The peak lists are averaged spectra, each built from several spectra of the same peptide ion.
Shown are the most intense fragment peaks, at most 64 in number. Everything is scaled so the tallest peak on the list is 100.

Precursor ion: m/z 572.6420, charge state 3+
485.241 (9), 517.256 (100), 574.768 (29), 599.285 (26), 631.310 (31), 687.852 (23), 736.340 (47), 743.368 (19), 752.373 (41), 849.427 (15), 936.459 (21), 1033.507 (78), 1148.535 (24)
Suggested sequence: LVELLDPSLHNYFR
Estimated confidence: 99%
Modified residues: none | Formula: C80H122N20O22 | Theoretical neutral mass: 1714.9043 Da | Share of listed intensity explained: 100% | Backbone bonds with an ion: 10 of 13
Annotated peaks:
y3: 485.24
y8(2+): 517.26
y9(2+): 574.77
y4: 599.29
y10(2+): 631.31
y11(2+): 687.85
y5: 736.34
y12-H2O(2+): 743.37
y12(2+): 752.37
y6: 849.43
y7: 936.46
y8: 1033.51
y9: 1148.54

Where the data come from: Taxonomy: Zea mays. Fragmentation method: CID.